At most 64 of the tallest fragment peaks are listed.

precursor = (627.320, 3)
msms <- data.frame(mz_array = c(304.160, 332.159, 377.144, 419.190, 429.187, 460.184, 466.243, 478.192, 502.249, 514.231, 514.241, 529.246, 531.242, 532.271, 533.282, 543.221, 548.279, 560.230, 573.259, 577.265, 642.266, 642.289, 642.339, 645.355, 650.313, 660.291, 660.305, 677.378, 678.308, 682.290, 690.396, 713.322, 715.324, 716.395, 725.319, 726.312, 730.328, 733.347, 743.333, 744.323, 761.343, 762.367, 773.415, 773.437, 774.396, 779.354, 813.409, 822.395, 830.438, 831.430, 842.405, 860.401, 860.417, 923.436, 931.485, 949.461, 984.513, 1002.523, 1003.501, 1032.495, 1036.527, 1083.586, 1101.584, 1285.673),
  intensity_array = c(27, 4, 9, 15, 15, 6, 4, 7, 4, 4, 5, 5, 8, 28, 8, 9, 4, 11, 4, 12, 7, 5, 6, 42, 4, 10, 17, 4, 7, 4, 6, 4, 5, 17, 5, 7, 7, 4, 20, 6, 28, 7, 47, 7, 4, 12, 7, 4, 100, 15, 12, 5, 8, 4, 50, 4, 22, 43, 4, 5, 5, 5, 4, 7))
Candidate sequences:
1) SLNDFTTVATGGAILDER - tentative
2) SLNDFTTVATGGALIDER - tentative
3) SLNDFTTVATGGALLDER - doubtful
Observed mass: 1878.938 Da
Peak labels, taking the likeliest candidate:
830.438 → y8
931.485 → y9
773.415 → y7
1002.523 → y10
645.355 → y5
761.343 → b7-H2O
532.271 → y4
304.160 → y2
984.513 → y10-H2O
660.305 → b6-H2O
716.395 → y6
419.190 → y3
779.354 → b7
577.265 → b5
560.230 → b5-NH3
377.144 → internal-NDF
860.417 → b8-H2O
813.409 → y8-NH3
678.308 → b6
478.192 → internal-NDFT
1285.673 → y13-H2O
1083.586 → y11-H2O
1032.495 → b10-H2O
1101.584 → y11
650.313 → a6
949.461 → b9
466.243 → y9^2+
774.396 → y15-H2O^2+

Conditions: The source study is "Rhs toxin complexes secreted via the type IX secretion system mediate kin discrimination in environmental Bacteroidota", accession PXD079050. Sample species: Chryseobacterium nematophagum. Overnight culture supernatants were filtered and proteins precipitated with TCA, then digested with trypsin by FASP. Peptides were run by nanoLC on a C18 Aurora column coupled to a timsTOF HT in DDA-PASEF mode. Experimental condition: material: culture supernatant (secreted proteins); genotype: wild type; time: overnight culture; extract: TCA precipitation. The proteins underwent trypsin digestion. The peptides were measured on timsTOF HT.